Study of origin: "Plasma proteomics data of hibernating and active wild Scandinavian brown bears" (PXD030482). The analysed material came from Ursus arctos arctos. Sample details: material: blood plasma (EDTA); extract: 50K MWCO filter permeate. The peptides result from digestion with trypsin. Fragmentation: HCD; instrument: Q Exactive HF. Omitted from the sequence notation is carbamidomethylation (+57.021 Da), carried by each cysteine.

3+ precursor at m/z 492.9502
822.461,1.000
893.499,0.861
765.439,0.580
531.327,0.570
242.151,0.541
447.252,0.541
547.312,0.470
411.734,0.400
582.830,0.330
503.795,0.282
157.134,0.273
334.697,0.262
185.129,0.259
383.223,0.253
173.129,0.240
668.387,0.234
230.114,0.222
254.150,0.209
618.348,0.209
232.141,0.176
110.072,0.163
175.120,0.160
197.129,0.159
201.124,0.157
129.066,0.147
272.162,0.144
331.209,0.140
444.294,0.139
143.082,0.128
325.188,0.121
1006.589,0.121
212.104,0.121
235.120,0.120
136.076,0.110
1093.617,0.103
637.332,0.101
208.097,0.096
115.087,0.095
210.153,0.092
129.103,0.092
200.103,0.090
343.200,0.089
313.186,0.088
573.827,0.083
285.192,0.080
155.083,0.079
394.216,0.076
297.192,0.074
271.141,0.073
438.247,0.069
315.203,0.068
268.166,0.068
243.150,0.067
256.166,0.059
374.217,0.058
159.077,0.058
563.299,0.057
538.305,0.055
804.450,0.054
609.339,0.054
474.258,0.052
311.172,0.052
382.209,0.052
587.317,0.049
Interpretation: GALAASLAGPHSIVGR
Confidence: confident
Runners-up: none close
Modified residues: none
Calculated monoisotopic mass: 1475.8209 Da
Matched intensity: 86%
Cleavages seen: 14 of 15
Precursor neutral mass: 1475.829 Da
Order taken from the database: G1-A2
Ion assignments:
175.120,y1 +R
232.141,y2 +G
331.209,y3 +V
444.294,y4 +I
531.327,y5 +S
668.387,y6 +H
334.697,y6^2
765.439,y7 +P
383.223,y7^2
822.461,y8 +G
411.734,y8^2
893.499,y9 +A
447.252,y9^2
1006.589,y10 +L
503.795,y10^2
1093.617,y11 +S
547.312,y11^2
582.830,y12^2 +A
618.348,y13^2 +A
129.066,b2 +GA
242.151,b3 +L
313.186,b4 +A
374.217,y7-18^2
804.450,y8-18
438.247,y9-18^2
538.305,y11-18^2
609.339,y13-18^2
285.192,a4
115.087,internal-AA-28
143.082,internal-AA
155.083,internal-GP
157.134,internal-AL-28
159.077,internal-AS
173.129,internal-SL-28
185.129,internal-AL
201.124,internal-SL
212.104,internal-AAS-18
230.114,internal-AAS
235.120,internal-PH
254.150,internal-ASL-18
256.166,internal-ALA
272.162,internal-ASL
343.200,internal-LAAS
110.072,imm. H